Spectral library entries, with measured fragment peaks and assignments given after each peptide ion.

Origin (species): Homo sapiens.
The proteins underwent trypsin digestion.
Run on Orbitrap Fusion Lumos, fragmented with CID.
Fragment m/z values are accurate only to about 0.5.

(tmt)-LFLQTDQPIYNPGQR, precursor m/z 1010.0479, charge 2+
[
	343.22 ... 0.168 (b1+)
	440.33 ... 0.094 (y4-NH3+)
	457.23 ... 0.232 (y4+)
	458.22 ... 0.144
	462.28 ... 0.072 (a2+)
	490.37 ... 0.241 (b2+)
	491.35 ... 0.090 (b2+ isotope)
	571.33 ... 0.129 (y5+)
	575.43 ... 0.078 (a3+)
	603.40 ... 0.290 (b3+)
	604.47 ... 0.086 (b3+ isotope)
	731.48 ... 0.272 (b4+)
	732.53 ... 0.156 (b4+ isotope)
	734.36 ... 0.167 (y6+)
	735.41 ... 0.091 (y6+ isotope)
	832.57 ... 0.098 (b5+)
	833.62 ... 0.098
	850.77 ... 0.090
	930.70 ... 0.074 (b6-NH3+)
	944.68 ... 0.494 (y8+)
	945.66 ... 0.252 (y8+ isotope)
	946.63 ... 0.138
	947.58 ... 0.854 (b6+)
	948.62 ... 1.000
	964.67 ... 0.078
	965.49 ... 0.091
	979.55 ... 0.106
	988.54 ... 0.126
	989.27 ... 0.095
	992.97 ... 0.178
	1001.78 ... 0.154
	1055.47 ... 0.295 (y9-NH3+)
	1056.58 ... 0.277
	1072.60 ... 0.625 (y9+)
	1073.68 ... 0.834
	1075.56 ... 0.244 (b7+)
	1076.68 ... 0.328
	1187.59 ... 0.082 (y10+)
	1188.63 ... 0.137
	1222.66 ... 0.081
	1285.74 ... 0.103 (b9+)
	1286.78 ... 0.135
	1288.65 ... 0.124 (y11+)
	1289.77 ... 0.372
	1399.70 ... 0.085 (y12-NH3+)
	1416.69 ... 0.140 (y12+)
	1417.76 ... 0.225
	1418.77 ... 0.081
	1449.83 ... 0.195
	1529.79 ... 0.091 (y13+)
	1530.80 ... 0.254
	1562.82 ... 0.185 (b11+)
	1563.88 ... 0.375
	1564.98 ... 0.141
	1676.84 ... 0.072 (y14+)
	1677.81 ... 0.406
	1678.77 ... 0.075
	1790.98 ... 0.078
	1845.98 ... 0.073
	1862.03 ... 0.119
	1862.95 ... 0.191
	1863.92 ... 0.080
	1864.81 ... 0.096
	1866.12 ... 0.092
]
P(correct): 0.99

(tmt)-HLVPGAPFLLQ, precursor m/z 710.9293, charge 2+
[
	245.12 ... 0.017
	260.18 ... 0.043 (y2+)
	322.22 ... 0.021
	323.21 ... 0.011
	358.25 ... 0.066
	367.21 ... 0.015
	373.23 ... 0.016 (y3+)
	376.26 ... 0.010
	402.79 ... 0.022 (b6++)
	443.29 ... 0.015
	451.26 ... 0.023 (b7++)
	470.23 ... 0.031
	471.34 ... 0.055
	480.28 ... 0.061 (b2+)
	510.89 ... 0.054
	520.36 ... 0.011 (y4+)
	524.83 ... 0.359 (b8++)
	525.60 ... 0.045
	551.43 ... 0.014
	555.39 ... 0.011
	567.41 ... 0.147
	578.22 ... 0.019
	579.38 ... 0.801 (b3+)
	580.34 ... 0.071 (b3+ isotope)
	581.39 ... 1.000 (b9++)
	583.26 ... 0.091
	599.27 ... 0.012
	617.41 ... 0.302 (y5+)
	618.50 ... 0.034 (y5+ isotope)
	623.98 ... 0.046
	637.31 ... 0.014
	637.98 ... 0.449 (b10++)
	639.29 ... 0.010
	646.58 ... 0.012
	670.41 ... 0.021 (y6-H2O+)
	678.82 ... 0.049
	681.19 ... 0.018
	684.33 ... 0.011
	688.31 ... 0.040 (y6+)
	689.67 ... 0.021
	695.33 ... 0.026
	696.39 ... 0.075
	697.51 ... 0.024
	698.84 ... 0.014
	699.98 ... 0.016
	701.92 ... 0.025 (parent-H2O++)
	702.60 ... 0.017
	733.42 ... 0.020
	804.49 ... 0.471 (b6+)
	805.61 ... 0.048 (b6+ isotope)
	824.43 ... 0.013
	825.42 ... 0.016
	842.64 ... 0.646 (y8+)
	844.80 ... 0.011
	901.67 ... 0.014
	941.59 ... 0.017
	1048.77 ... 0.089 (b8+)
	1098.54 ... 0.011
	1099.70 ... 0.036
	1161.74 ... 0.153 (b9+)
	1162.80 ... 0.033 (b9+ isotope)
	1274.81 ... 0.080 (b10+)
	1275.94 ... 0.028 (b10+ isotope)
]
P(correct): 0.99

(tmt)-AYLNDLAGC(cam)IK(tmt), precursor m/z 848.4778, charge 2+
[
	301.19 ... 0.208 (b1+)
	376.21 ... 0.333 (y1+)
	377.11 ... 0.096 (y1+ isotope)
	436.28 ... 0.078 (a2+)
	464.21 ... 0.284 (b2+)
	465.22 ... 0.130
	489.32 ... 0.141 (y2+)
	549.26 ... 0.081 (a3+)
	577.35 ... 0.220 (b3+)
	578.35 ... 0.126
	581.45 ... 0.094
	615.63 ... 0.077
	649.39 ... 0.131 (y3+)
	682.21 ... 0.079
	691.16 ... 0.198
	692.31 ... 0.128
	706.36 ... 0.437 (y4+)
	707.39 ... 0.289
	708.46 ... 0.074
	735.14 ... 0.070
	759.49 ... 0.126
	769.94 ... 0.111
	770.83 ... 0.157
	777.44 ... 0.379 (y5+)
	778.50 ... 0.266
	795.45 ... 0.103
	800.96 ... 0.147
	803.33 ... 0.115
	804.23 ... 0.079
	806.41 ... 1.000 (b5+)
	807.50 ... 0.933
	809.51 ... 0.083
	813.11 ... 0.229
	817.18 ... 0.356
	822.74 ... 0.082
	825.96 ... 0.104
	831.72 ... 0.182
	840.31 ... 0.652 (parent-NH3++)
	890.54 ... 0.643 (y6+)
	891.56 ... 0.804
	919.49 ... 0.148 (b6+)
	920.55 ... 0.279
	921.55 ... 0.115
	938.68 ... 0.117
	990.52 ... 0.223 (b7+)
	991.62 ... 0.283
	1005.49 ... 0.088 (y7+)
	1006.57 ... 0.213
	1048.65 ... 0.106
	1119.62 ... 0.203 (y8+)
	1120.84 ... 0.457
	1149.21 ... 0.152
	1207.65 ... 0.072 (b9+)
	1208.69 ... 0.195
	1232.72 ... 0.073 (y9+)
	1233.85 ... 0.315
	1321.88 ... 0.230
	1396.78 ... 0.311
	1467.79 ... 0.160
	1538.87 ... 0.346
	1539.86 ... 0.536
	1540.85 ... 0.157
	1541.83 ... 0.211
	1542.86 ... 0.195
]
P(correct): 0.99